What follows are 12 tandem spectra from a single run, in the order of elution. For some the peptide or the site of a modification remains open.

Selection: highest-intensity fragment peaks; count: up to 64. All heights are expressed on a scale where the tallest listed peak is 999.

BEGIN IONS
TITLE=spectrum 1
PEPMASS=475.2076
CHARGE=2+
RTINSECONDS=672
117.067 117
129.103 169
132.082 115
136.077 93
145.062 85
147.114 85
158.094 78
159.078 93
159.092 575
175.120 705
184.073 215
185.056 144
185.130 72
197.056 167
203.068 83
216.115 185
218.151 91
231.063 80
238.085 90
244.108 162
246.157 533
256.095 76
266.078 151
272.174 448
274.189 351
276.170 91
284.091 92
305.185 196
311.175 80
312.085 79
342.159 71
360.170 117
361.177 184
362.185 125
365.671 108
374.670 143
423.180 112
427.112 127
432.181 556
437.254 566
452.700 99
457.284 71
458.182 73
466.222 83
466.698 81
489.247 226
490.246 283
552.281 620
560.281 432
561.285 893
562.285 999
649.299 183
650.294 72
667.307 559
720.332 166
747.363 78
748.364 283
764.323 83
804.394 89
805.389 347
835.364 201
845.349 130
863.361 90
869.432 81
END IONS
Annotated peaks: 175.12 is y1, 274.19 is y2, 437.25 is y3, 552.28 is y4, 649.30 is y5, 720.33 is y6, 835.36 is y7, 158.09 is y1-NH3, 284.09 is b3-NH3, 466.70 is precursor-NH3²⁺, 136.08 is immonium Y
Top hit: NDAD[Dehydrated]DYVR
Confidence: tentative, 60%
Also possible: ND[Dehydrated]ADDYVR, doubtful, 20%

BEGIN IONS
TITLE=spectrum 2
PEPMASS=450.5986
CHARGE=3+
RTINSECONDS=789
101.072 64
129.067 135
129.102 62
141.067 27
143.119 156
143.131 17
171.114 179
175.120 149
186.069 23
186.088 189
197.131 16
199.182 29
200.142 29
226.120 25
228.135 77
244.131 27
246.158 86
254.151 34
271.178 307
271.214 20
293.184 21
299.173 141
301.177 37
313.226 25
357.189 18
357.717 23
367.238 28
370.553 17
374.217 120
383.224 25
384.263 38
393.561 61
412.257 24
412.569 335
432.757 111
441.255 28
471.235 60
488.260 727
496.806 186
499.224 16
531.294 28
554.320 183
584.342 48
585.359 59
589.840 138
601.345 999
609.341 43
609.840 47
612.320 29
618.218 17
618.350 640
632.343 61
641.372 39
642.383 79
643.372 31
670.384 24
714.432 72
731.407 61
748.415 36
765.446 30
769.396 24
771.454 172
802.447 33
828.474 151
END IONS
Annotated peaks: 175.12 is y1, 765.45 is y6, 383.22 is y6²⁺, 432.76 is y7²⁺, 496.81 is y8²⁺, 554.32 is y9²⁺, 589.84 is y10²⁺, 393.56 is y10³⁺, 618.35 is y11²⁺, 412.57 is y11³⁺, 171.11 is b2, 584.34 is b6, 748.42 is y6-NH3, 374.22 is y6-H2O²⁺, 609.34 is y11-H2O²⁺, 609.84 is y11-NH3²⁺, 143.12 is a2
Top hit: LGADKVSLAYRR at M+1
Confidence: confident, 99%

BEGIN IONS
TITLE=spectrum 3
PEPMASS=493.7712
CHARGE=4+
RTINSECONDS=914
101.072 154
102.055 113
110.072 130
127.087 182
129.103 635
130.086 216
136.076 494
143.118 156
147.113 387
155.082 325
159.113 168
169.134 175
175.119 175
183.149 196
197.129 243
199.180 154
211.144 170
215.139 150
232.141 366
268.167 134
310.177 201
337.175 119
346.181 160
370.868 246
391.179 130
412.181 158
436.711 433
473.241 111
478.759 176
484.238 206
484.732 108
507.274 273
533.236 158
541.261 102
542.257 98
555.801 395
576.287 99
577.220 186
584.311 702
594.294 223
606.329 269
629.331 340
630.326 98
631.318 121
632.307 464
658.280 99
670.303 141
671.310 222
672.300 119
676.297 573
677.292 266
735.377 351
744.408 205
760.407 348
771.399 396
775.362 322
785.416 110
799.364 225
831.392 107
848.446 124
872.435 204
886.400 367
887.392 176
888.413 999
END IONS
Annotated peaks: 175.12 is y1, 232.14 is y2, 533.24 is y5, 632.31 is y6, 760.41 is y7, 478.76 is y9²⁺, 507.27 is y10²⁺, 555.80 is y11²⁺, 370.87 is y11³⁺, 584.31 is y12²⁺, 594.29 is b6, 346.18 is b7²⁺, 606.33 is b13²⁺, 576.29 is b6-H2O, 337.18 is b7-H2O²⁺, 143.12 is a2, 268.17 is int(PLG), 101.07 is immonium Q, 102.06 is immonium E, 110.07 is immonium H
Top hit: GLHGQTPLGPGPVKVEGDGR at M+1
Confidence: confident, 99%

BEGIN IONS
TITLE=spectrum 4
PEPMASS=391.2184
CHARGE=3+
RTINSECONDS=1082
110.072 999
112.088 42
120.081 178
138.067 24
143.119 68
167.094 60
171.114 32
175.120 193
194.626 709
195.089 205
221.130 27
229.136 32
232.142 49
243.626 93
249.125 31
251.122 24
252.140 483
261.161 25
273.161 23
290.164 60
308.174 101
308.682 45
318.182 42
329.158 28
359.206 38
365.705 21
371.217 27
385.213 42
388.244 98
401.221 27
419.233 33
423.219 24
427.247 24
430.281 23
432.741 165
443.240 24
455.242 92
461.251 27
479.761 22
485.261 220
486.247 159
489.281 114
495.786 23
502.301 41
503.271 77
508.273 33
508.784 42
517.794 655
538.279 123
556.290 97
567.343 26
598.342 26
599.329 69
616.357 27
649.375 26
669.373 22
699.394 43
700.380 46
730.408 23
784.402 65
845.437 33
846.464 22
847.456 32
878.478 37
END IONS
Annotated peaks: 175.12 is y1, 388.24 is y3, 194.63 is y3²⁺, 503.27 is y4, 252.14 is y4²⁺, 616.36 is y5, 308.68 is y5²⁺, 359.21 is y6²⁺, 432.74 is y7²⁺, 489.28 is y8²⁺, 517.79 is y9²⁺, 195.09 is b2, 308.17 is b3, 455.24 is b4, 556.29 is b5, 669.37 is b6, 784.40 is b7, 371.22 is y3-NH3, 485.26 is y4-H2O, 486.25 is y4-NH3, 243.63 is y4-NH3²⁺, 599.33 is y5-NH3, 699.39 is y6-H2O, 700.38 is y6-NH3, 846.46 is y7-H2O, 508.78 is y9-H2O²⁺, 290.16 is b3-H2O, 538.28 is b5-H2O, 167.09 is a2, 427.25 is a4, 385.21 is precursor-H2O³⁺, 143.12 is int(GL-CO), 171.11 is int(GL), 221.13 is int(FT-CO), 249.13 is int(FT), 261.16 is int(LF), 318.18 is int(GLF), 329.16 is int(N[Deamidated]GR), 419.23 is int(GLFT), 110.07 is immonium H, 112.09 is immonium R-NH3, 120.08 is immonium F
Top hit: HGLFTLN[Deamidated]GRR
Confidence: confident, 99%

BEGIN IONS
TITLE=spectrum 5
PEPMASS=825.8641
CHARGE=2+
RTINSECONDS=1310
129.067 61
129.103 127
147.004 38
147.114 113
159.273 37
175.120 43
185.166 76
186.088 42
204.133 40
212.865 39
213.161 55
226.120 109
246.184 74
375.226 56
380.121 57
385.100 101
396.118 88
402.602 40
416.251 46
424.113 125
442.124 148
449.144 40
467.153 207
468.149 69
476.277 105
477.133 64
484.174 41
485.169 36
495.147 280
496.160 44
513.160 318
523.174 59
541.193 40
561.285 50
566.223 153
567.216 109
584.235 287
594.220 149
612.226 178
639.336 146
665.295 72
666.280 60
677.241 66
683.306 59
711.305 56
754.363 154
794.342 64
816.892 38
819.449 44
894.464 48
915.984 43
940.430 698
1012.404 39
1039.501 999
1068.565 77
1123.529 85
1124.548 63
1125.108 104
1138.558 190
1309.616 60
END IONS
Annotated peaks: 147.11 is y1, 246.18 is y2, 375.23 is y3, 476.28 is y4, 639.34 is y5, 754.36 is y6, 940.43 is y8, 1039.50 is y9, 1138.56 is y10, 129.07 is b2, 186.09 is b3, 513.16 is b6, 612.23 is b7, 711.31 is b8, 1012.40 is b11, 129.10 is y1-H2O, 561.29 is y10-NH3²⁺, 380.12 is b5-H2O, 495.15 is b6-H2O, 594.22 is b7-H2O, 485.17 is a6, 584.24 is a7, 683.31 is a8, 385.10 is int(GD[Dehydrated]DD)
Top hit: AGGD[Dehydrated]DDVVDADYTEVK
Confidence: tentative, 45%
Also possible: AGGDD[Dehydrated]DVVDADYTEVK, tentative, 40%; AGGDDD[Dehydrated]VVDADYTEVK, doubtful, 10%

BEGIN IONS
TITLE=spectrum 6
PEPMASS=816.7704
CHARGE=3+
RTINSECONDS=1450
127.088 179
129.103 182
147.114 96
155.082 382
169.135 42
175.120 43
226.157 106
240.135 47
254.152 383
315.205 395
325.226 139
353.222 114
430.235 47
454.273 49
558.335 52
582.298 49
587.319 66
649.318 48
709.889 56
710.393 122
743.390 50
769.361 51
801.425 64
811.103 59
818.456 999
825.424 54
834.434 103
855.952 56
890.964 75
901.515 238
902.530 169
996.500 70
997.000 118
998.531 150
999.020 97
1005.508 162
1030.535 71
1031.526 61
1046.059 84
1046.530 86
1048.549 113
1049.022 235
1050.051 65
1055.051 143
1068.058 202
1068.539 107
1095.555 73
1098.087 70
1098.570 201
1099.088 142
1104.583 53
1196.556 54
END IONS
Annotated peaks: 147.11 is y1, 315.21 is y3, 430.24 is y4, 558.34 is y5, 901.52 is y8, 709.89 is y12²⁺, 1048.55 is y19²⁺, 1098.09 is y20²⁺, 155.08 is b2, 254.15 is b3, 353.22 is b4, 454.27 is b5, 1030.54 is b11, 129.10 is y1-H2O, 743.39 is b8-H2O, 127.09 is a2, 226.16 is a3, 325.23 is a4, 811.10 is precursor-NH3³⁺
Top hit: GPVVTGDLPATPYEKPFVKDPAK with a sodium ion in place of a proton (+21.982 Da) (unlocalised)
Confidence: tentative, 40%

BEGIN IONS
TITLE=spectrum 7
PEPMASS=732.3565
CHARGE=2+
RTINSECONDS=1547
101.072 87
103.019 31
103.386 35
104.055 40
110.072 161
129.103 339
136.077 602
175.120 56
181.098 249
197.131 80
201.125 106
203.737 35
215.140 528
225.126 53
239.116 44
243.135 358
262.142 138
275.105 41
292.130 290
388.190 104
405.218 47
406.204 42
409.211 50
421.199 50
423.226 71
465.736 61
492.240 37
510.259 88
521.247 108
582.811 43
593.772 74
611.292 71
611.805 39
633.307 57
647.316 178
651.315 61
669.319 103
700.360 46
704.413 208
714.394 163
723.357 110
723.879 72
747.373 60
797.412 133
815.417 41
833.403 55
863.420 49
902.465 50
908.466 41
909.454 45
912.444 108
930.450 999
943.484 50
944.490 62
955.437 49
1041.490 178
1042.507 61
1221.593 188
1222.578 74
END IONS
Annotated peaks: 262.14 is y2, 409.21 is y3, 510.26 is y4, 647.32 is y5, 833.40 is y6, 930.45 is y7, 465.74 is y7²⁺, 1221.59 is y9, 611.29 is y9²⁺, 243.14 is b2, 406.20 is b3, 912.44 is y7-H2O, 1041.49 is y8-NH3, 521.25 is y8-NH3²⁺, 225.13 is b2-H2O, 388.19 is b3-H2O, 215.14 is a2, 723.36 is precursor-H2O²⁺, 239.12 is int(HT), 292.13 is int(YQ), 405.22 is int(IYQ), 421.20 is int(PWH), 669.32 is int(PWHTF), 797.41 is int(PWHTFK), 101.07 is immonium Q, 110.07 is immonium H, 136.08 is immonium Y
Top hit: EIYQPWHTFKD
Confidence: confident, 99%

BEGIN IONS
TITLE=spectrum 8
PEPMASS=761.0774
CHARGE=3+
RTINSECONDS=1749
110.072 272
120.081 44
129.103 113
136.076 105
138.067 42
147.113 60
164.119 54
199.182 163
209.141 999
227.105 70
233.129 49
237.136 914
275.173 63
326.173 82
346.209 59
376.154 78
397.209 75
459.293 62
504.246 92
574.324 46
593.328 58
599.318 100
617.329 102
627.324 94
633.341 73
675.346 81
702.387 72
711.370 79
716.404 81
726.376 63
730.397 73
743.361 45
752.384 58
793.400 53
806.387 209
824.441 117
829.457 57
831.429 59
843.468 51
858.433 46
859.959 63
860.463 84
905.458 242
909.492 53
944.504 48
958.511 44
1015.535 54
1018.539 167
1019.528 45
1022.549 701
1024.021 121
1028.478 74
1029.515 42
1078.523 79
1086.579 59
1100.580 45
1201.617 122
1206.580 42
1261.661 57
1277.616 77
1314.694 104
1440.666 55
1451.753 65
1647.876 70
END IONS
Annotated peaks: 147.11 is y1, 275.17 is y3, 346.21 is y4, 459.29 is y5, 574.32 is y6, 702.39 is y7, 831.43 is y8, 944.50 is y9, 1015.54 is y10, 1086.58 is y11, 1201.62 is y12, 1314.69 is y13, 1451.75 is y14, 726.38 is y14²⁺, 1647.88 is y16, 824.44 is y16²⁺, 859.96 is y17²⁺, 909.49 is y18²⁺, 1022.55 is y20²⁺, 237.14 is b2, 633.34 is b6, 730.40 is b7, 829.46 is b8, 129.10 is y1-H2O, 716.40 is b14-H2O²⁺, 209.14 is a2, 227.11 is int(PE), 326.17 is int(VPE), 397.21 is int(PEVA), 593.33 is int(PEVAPV), 110.07 is immonium H, 860.46 is y17²⁺+i
Top hit: HVPEVAPVHLDAALEQDLAGAK at M+1
Confidence: confident, 99%

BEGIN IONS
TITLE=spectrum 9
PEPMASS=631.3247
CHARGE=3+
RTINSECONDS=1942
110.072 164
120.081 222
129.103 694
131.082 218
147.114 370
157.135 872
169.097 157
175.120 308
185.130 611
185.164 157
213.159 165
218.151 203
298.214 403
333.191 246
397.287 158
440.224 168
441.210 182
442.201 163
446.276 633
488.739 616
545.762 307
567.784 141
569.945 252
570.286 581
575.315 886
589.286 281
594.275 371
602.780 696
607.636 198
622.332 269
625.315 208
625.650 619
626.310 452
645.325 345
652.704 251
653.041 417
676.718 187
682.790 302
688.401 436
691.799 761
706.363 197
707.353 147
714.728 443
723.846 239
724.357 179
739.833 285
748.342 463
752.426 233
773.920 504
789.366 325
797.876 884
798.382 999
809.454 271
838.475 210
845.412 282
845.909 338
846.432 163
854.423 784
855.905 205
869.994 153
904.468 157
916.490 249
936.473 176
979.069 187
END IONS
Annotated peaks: 175.12 is y1, 333.19 is y3, 446.28 is y4, 575.32 is y5, 688.40 is y6, 916.49 is y8, 691.80 is y12²⁺, 748.34 is y13²⁺, 797.88 is y14²⁺, 854.42 is y15²⁺, 185.13 is b2, 298.21 is b3, 397.29 is b4, 682.79 is y12-H2O²⁺, 739.83 is y13-NH3²⁺, 789.37 is y14-NH3²⁺, 845.41 is y15-H2O²⁺, 845.91 is y15-NH3²⁺, 157.14 is a2, 625.32 is precursor-H2O³⁺, 625.65 is precursor-NH3³⁺, 185.16 is int(IV-CO), 213.16 is int(IV), 798.38 is y14²⁺+i
Top hit: ALIVLPESDNNLELSAR with a calcium ion in place of two protons (+37.947 Da); the site is not settled
Confidence: fairly confident, 90%

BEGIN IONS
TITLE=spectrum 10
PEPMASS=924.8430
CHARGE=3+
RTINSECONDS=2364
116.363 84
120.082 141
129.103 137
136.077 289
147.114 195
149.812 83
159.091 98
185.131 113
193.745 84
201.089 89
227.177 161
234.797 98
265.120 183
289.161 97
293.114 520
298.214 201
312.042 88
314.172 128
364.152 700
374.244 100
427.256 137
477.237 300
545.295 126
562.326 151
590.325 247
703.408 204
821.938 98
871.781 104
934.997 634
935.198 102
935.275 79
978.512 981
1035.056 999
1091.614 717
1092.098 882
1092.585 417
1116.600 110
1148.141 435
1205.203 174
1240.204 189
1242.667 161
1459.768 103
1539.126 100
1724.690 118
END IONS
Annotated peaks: 147.11 is y1, 374.24 is y3, 821.94 is y14²⁺, 935.00 is y16²⁺, 978.51 is y17²⁺, 1035.06 is y18²⁺, 1148.14 is y20²⁺, 1240.20 is y22²⁺, 293.11 is b2, 364.15 is b3, 477.24 is b4, 590.33 is b5, 703.41 is b6, 129.10 is y1-H2O, 265.12 is a2, 562.33 is a5, 185.13 is int(AL), 201.09 is int(EA), 227.18 is int(LL), 298.21 is int(ALL), 314.17 is int(EAL), 427.26 is int(EALL), 136.08 is immonium Y
Top hit: YEALLLLSPELATDNRQEIVENLK at M+1
Confidence: fairly confident, 90%

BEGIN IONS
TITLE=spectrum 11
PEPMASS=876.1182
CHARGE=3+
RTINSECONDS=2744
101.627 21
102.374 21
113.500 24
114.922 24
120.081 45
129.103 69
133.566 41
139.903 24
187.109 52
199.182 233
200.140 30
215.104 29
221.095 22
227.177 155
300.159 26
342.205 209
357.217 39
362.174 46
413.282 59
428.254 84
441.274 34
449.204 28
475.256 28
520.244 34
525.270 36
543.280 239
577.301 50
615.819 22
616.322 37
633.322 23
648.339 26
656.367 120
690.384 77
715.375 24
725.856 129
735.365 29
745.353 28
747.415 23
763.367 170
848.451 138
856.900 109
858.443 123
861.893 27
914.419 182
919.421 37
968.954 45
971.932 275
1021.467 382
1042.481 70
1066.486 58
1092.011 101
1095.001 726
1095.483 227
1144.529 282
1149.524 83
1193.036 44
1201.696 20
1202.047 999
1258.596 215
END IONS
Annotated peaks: none made
Top hit: none found

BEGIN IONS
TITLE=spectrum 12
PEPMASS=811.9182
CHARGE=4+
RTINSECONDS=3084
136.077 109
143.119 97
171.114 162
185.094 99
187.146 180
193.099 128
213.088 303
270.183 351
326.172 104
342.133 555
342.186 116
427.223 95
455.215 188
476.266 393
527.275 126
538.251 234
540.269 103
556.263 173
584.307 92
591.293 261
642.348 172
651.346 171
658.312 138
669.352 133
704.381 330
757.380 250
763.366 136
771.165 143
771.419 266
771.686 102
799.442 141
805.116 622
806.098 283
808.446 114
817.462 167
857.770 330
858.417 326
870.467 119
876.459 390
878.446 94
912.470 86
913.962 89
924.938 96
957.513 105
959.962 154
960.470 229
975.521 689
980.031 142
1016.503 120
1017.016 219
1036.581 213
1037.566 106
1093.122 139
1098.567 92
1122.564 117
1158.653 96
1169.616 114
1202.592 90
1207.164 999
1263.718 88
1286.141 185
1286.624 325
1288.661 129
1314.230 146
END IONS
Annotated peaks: 527.28 is y5, 658.31 is y6, 757.38 is y7, 870.47 is y8, 1098.57 is y10, 1169.62 is y11, 1286.14 is y24²⁺, 857.77 is y24³⁺, 171.11 is b2, 270.18 is b3, 1122.56 is b11, 427.22 is y8-NH3²⁺, 143.12 is a2, 136.08 is immonium Y
Top hit: GLVLAGYPAEEILAAAEEQQADLIVMGTHGR plus a sodium ion in place of a proton (+21.982 Da), site not determined
Confidence: tentative, 40%

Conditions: Label-free proteomics of sulfate-reducing bacteria grown on different alcohols as electron donors, with lactate as a non-alcohol control, to identify the alcohol dehydrogenases and aldehyde oxidoreductases used. Desulfofundulus kuznetsovii TPOSR was grown on methanol, ethanol, propanediols, butanol, pentanol and heptanol, with and without cobalt and vitamin B12. Desulfofundulus australicum and Solidesulfovibrio carbinolicus were grown on methanol, ethanol and lactate, in biological triplicates. Sample conditions: material: cells; genotype: wild type; treatment: electron donor: ethanol; dose: 20 mM; medium: sulfate basal medium with cobalt and vitamin B12; time: mid-exponential phase. Proteolytic enzyme: trypsin. Spectra from Orbitrap Exploris 480, fragmentation method HCD.